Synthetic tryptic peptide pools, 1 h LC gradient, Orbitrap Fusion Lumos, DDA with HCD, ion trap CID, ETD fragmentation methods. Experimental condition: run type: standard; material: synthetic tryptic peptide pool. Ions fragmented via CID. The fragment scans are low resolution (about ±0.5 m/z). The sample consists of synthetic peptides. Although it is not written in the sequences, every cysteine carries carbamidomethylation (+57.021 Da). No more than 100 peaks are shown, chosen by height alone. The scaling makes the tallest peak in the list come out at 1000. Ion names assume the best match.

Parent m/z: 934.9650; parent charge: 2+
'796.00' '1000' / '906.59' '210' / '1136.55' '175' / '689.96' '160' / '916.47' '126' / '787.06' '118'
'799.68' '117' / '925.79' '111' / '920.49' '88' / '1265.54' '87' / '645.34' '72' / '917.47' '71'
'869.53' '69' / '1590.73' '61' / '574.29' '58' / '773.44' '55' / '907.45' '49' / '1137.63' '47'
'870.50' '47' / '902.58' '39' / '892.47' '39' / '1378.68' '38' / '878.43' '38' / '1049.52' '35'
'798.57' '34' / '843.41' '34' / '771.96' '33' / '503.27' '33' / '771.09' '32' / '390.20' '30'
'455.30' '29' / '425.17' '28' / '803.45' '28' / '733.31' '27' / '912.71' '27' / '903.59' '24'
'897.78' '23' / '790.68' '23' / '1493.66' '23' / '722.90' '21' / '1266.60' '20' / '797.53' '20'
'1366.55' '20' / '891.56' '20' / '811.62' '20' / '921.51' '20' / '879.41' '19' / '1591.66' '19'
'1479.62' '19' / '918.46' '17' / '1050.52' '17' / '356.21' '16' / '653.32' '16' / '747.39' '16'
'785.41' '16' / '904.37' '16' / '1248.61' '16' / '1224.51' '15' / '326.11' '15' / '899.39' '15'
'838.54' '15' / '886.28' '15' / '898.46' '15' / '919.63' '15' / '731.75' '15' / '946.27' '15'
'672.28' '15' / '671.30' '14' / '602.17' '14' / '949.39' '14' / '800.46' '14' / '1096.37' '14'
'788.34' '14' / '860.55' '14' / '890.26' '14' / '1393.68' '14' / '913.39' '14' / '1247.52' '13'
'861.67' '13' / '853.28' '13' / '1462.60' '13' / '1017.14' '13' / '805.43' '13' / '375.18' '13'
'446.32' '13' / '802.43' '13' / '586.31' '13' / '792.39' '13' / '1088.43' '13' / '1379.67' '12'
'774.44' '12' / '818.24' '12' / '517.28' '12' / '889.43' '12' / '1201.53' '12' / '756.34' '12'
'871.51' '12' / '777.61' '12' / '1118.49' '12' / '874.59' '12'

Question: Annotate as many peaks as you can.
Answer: 390.20 (y3 +SRK) | 503.27 (y4 +I) | 574.29 (y5 +A) | 645.34 (y6 +A) | 773.44 (y7 +Q) | 920.49 (y8 +F) | 1049.52 (y9 +E) | 1136.55 (y10 +S) | 1265.54 (y11 +E) | 1378.68 (y12 +L) | 689.96 (y12++) | 1493.66 (y13 +D) | 1590.73 (y14 +P) | 796.00 (y14++) | 869.53 (y15++ +F) | 733.31 (b6) | 1366.55 (b12) | 902.58 (y8-H2O) | 787.06 (y14-H2O++) | 925.79 (parent-H2O++) | 774.44 (y7 isotope) | 903.59 (y8-H2O isotope) | 921.51 (y8 isotope) | 1050.52 (y9 isotope) | 1137.63 (y10 isotope) | 1266.60 (y11 isotope) | 1379.67 (y12 isotope) | 1591.66 (y14 isotope)

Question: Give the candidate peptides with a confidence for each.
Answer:
* MFPDLESEFQAAISRK [near certain, 99%]

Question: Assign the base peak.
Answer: At m/z 796.00 the ion is y14++, which denotes the last 14 residues (PDLESEFQAAISRK), charge 2+.